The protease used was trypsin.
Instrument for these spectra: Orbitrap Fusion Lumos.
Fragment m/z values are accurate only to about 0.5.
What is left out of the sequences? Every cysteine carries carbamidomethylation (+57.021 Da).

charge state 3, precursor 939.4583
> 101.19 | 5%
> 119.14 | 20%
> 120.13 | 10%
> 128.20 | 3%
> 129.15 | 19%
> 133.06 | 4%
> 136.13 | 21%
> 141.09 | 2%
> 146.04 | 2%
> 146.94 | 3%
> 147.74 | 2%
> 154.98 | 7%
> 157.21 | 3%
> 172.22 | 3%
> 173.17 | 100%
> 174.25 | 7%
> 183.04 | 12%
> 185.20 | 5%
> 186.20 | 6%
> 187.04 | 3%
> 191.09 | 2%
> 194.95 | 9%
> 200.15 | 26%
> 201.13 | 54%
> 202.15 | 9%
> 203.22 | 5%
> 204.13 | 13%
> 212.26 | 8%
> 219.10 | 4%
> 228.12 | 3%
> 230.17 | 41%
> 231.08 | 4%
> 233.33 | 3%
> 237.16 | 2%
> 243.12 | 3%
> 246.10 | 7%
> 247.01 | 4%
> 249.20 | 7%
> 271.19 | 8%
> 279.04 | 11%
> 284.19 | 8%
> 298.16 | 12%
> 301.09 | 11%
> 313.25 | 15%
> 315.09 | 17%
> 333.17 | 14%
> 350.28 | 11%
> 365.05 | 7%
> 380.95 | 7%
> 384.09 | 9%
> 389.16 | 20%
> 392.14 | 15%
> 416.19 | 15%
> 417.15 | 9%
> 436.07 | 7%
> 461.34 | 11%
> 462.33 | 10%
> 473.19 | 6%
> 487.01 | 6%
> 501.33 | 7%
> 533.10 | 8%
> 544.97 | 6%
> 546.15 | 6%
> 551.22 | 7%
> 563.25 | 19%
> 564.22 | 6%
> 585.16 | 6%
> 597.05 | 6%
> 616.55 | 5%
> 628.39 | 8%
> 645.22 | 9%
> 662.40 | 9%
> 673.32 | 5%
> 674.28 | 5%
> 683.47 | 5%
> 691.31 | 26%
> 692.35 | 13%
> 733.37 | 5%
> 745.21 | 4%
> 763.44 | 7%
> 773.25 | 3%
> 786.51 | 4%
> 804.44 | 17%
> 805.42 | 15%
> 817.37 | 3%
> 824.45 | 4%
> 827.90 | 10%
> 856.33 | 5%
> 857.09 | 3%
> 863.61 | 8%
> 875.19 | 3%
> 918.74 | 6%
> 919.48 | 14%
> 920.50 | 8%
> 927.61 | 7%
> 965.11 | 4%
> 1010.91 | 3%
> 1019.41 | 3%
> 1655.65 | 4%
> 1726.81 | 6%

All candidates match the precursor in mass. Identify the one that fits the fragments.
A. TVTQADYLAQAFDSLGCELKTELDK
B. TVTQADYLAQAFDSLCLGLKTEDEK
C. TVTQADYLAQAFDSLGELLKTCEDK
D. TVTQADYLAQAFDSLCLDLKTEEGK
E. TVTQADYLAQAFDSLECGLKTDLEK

Candidate D, TVTQADYLAQAFDSLCLDLKTEEGK.

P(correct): 99%
Explained peaks:
- a2, 173.17
- b2, 201.13
- y6, 691.31
- imm Y, 136.13
- y5, 563.25
- y1-H2O, 129.15
- y7, 804.44
- y3-H2O, 315.09
- y8, 919.48
- y3, 333.17
- y6 isotope, 692.35
- y2, 204.13
- b2-H2O, 183.04
- y14²⁺, 827.90
- y15²⁺, 863.61
- b3-H2O, 284.19
- y8 isotope, 920.50
- b5, 501.33
- y16²⁺, 927.61
- y2-H2O, 186.20
- y5 isotope, 564.22
- y6-H2O, 673.32
- y7-H2O, 786.51
- y18²⁺, 1019.41